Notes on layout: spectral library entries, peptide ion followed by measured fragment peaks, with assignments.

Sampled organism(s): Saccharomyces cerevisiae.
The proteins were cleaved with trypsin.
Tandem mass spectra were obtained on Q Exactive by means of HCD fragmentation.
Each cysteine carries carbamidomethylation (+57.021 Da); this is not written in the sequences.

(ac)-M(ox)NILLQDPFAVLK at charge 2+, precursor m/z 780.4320
> 190.053/100 b1+
> 613.735/95
> 304.096/86 b2+
> 120.081/82 Imm-F
> 674.420/77 y6+
> 613.238/75
> 417.180/74 b3+
> 1030.595/67 y9+
> 163.112/58
> 828.414/56
> 1143.690/54
> 200.140/54
> 598.729/54
> 279.134/53
> 620.744/52
> 413.155/51
> 591.238/50
> 260.197/49 y2+
> 530.264/45 b4+
> 516.192/43
> 1203.718/42
> 414.706/40
> 133.065/40
> 789.433/39
> 133.085/39
> 222.049/38
> 776.878/38
> 515.705/37
> 443.169/37
> 427.593/35
> 111.080/28
Confidence: confident, 99%

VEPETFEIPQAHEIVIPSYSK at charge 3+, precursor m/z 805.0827
> 729.045/100 y19+++
> 734.894/79 y13++
> 581.293/64 y5+
> 980.517/54 y17++ 13C
> 227.102/41 EP internal
> 980.015/39 y17++
> 723.039/33
> 1468.779/32 y13+
> 201.123/32 a2+
> 199.108/29 y3++
> 229.119/26 b2+
> 328.150/24 PET internal
> 1093.074/24 y19++
> 929.495/21 y16++
> 855.956/18 y15++
> 717.350/17 PETFEI internal
> 279.134/16
> 791.437/15 y14++
> 604.265/15 PETFE internal
> 906.529/14 y8+
> 1044.539/13 y18++
> 888.487/13
> 694.381/12 y6+
> 378.166/12 ETF internal
> 1035.565/12 y9+
> 234.145/12 y2+
> 1604.824/10
> 216.098/8
> 563.271/8
> 793.454/8 y7+
> 1172.641/8 y10+
> 905.880/8
> 910.380/7
> 1154.553/7 b10-NH3+ 13C
> 310.140/7 PET-H2O internal
> 200.140/7
> 897.382/7
> 897.912/7
> 839.367/7
> 775.416/7
> 1153.548/7 b10-NH3+
> 746.383/7
> 954.421/7
> 249.125/7 TF internal
> 710.327/6
> 847.451/6 y15-NH3++
> 799.347/6
> 795.873/6
> 787.371/6
> 330.141/5
> 955.439/5
> 603.811/5
> 199.181/5
> 183.114/5
> 791.308/5
> 586.823/5 y10++
> 696.843/5
> 640.295/5
> 277.119/5 FE internal
> 1559.750/5
> 954.898/5
> 451.223/5
> 947.917/5
> 700.347/5
Confidence: confident, 99%

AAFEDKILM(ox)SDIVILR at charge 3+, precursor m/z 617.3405
> 1007.501/100
> 199.181/80
> 548.318/57
> 854.469/47 y14++
> 500.355/42 y4+
> 201.124/41
> 129.102/40
> 807.422/39
> 613.440/34 y5+
> 227.176/32
> 175.119/32 y1+
> 676.379/29
> 136.076/29
> 878.456/27
> 815.503/26 y7+
> 771.927/25 y13-H2O++
> 780.934/23 y13++
> 755.357/23
> 716.918/23
> 401.289/22 y3+
> 822.472/21 y14-CH4SO++
> 159.092/20
> 229.118/18
> 143.082/18 b2+
> 147.113/17
> 292.130/17
> 130.065/16
> 659.395/15
> 356.222/15 y6-NH3++
> 812.382/15
> 756.345/15
> 963.531/14
> 303.717/14
> 249.123/14
> 728.459/13 y6+
> 754.820/13
> 898.526/13
> 215.140/13
> 842.359/12
> 207.113/12
> 429.117/12
> 288.204/12 y2+
> 277.121/12
> 186.312/12
> 548.247/11
> 244.129/11
> 415.230/11
> 191.118/11
> 489.183/11
> 276.770/11
> 408.713/11
> 145.729/10
> 240.308/10
> 249.681/9
Confidence: confident, 99%

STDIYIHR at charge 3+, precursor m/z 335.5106
> 588.326/100 y4+
> 86.097/97 Imm-L/I
> 201.124/90 DI-CO internal
> 116.071/62
> 425.262/50 y3+
> 136.076/49 Imm-Y
> 312.179/46 y2+
> 161.092/38 a2+
> 175.119/36 y1+
> 143.082/34
> 191.021/32
> 189.006/29
> 189.087/27 b2+
> 294.667/26 y4++
> 177.006/20
> 120.081/17
> 98.061/17
> 249.160/16 IY-CO internal
> 229.118/15 DI internal
> 74.061/14 Imm-T
> 247.047/13
> 171.077/13 b2-H2O+
> 351.208/13 y5++
> 217.082/12 TD internal
> 485.251/12
> 173.129/12
> 408.721/11 y6++
> 701.411/11 y5+
> 159.077/11
> 84.045/10
> 245.032/9
> 147.113/9
> 129.103/8
> 235.011/8
> 190.985/8
> 84.082/7
> 110.072/7 Imm-H
> 232.995/7
> 294.167/7 y2-H2O+
> 309.828/7
> 101.060/7
> 70.066/7
> 244.995/6
> 338.183/6
> 174.990/6
> 468.243/6
> 209.033/5
> 459.245/5 y7++
> 72.082/5
> 88.040/5 Imm-D
> 179.021/5
> 217.001/5
> 207.016/5
> 130.087/5
> 329.509/5 precursor-H2O+++
> 183.113/5
> 816.433/4 y6+
> 205.001/4
> 116.985/4
> 249.027/4
> 234.145/4
> 277.154/4 IY internal
> 330.167/4 TDI internal
> 295.153/4 y2-NH3+
Confidence: confident, 99%